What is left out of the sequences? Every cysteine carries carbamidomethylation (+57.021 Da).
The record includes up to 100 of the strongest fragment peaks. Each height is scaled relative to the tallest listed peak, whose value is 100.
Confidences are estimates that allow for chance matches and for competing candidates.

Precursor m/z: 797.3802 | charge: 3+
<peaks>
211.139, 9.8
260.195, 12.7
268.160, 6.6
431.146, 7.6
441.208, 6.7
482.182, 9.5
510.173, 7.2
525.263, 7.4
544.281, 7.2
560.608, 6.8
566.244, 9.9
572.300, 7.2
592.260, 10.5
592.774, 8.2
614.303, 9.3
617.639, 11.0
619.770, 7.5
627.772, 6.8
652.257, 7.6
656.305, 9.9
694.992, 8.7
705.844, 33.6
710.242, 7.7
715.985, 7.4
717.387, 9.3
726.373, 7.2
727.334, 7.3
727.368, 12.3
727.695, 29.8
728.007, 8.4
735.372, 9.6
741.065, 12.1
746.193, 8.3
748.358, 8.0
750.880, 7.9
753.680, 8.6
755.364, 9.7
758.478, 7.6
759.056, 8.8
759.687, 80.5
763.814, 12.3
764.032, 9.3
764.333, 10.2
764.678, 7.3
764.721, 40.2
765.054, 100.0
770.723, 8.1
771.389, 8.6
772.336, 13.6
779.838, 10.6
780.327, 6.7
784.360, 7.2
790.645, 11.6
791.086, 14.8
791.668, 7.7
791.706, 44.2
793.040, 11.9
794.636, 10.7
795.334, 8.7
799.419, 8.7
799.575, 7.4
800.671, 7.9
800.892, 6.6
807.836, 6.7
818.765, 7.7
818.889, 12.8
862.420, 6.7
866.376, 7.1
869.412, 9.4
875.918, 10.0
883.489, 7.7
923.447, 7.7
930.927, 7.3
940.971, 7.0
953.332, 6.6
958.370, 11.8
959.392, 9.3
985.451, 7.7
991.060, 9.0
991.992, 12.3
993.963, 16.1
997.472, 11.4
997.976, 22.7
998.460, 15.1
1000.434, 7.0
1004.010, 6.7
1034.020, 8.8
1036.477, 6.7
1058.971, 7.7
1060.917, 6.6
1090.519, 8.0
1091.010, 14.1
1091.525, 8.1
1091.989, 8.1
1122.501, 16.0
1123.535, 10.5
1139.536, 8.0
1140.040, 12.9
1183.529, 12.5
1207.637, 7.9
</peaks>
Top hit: LPGEEDLPEVKPKSEEEGS(ph)LK [uncertain, 60%]; or LPGEEDLPEVKPKS(ph)EEEGSLK [uncertain, 40%]
The doubt is over which residue is modified.
From protein: Carbonic anhydrase 9 (CA9, Q16790); Location: 89-109
Fragment ions under the best match:
m/z 260.195: y2+
m/z 958.370: y8+
m/z 1183.529: y10+
m/z 592.260: y10++
m/z 656.305: y11++
m/z 705.844: y12++
m/z 818.889: y14++
m/z 997.472: y17++
m/z 1090.519: y19++
m/z 727.334: y19+++
m/z 759.687: y20+++
m/z 211.139: b2+
m/z 268.160: b3+
m/z 1207.637: b11+
m/z 1122.501: b20++
m/z 764.721: parent-H3PO4+++
m/z 791.706: parent-NH3+++
m/z 765.054: parent-H3PO4+++ 13C
m/z 997.976: y17++ 13C

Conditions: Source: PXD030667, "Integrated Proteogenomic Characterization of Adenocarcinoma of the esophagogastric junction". Taxon: Homo sapiens. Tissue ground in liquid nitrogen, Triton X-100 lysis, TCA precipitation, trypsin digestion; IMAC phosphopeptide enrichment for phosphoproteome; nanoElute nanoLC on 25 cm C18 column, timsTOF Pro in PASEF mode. Digestion enzyme: trypsin.